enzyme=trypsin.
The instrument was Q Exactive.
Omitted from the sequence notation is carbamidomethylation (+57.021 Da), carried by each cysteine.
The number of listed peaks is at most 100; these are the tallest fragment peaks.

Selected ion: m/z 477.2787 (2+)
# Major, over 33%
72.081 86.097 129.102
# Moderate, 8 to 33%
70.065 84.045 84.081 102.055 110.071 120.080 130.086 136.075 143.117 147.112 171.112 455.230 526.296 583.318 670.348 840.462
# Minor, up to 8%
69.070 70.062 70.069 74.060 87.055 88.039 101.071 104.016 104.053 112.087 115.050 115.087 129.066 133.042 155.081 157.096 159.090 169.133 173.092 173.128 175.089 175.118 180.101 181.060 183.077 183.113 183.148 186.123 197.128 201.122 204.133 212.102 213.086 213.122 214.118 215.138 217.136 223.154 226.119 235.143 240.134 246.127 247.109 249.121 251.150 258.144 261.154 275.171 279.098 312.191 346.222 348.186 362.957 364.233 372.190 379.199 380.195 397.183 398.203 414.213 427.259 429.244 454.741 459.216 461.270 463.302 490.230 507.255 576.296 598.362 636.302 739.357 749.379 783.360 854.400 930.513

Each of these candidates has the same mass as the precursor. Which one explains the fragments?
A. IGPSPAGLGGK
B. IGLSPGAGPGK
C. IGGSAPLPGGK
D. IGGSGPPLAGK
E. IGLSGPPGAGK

(E)

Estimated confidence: 0.90
Matched peaks:
70.065: immonium P
84.081: immonium K-17
86.097: immonium L/I
129.102: y1-18
130.086: y1-17
143.117: a2
147.112: y1
171.112: b2
186.123: y2-18
204.133: y2
226.119: PGA internal
258.144: y3-17
275.171: y3
429.244: y5
526.296: y6
583.318: y7
670.348: y8
840.462: y10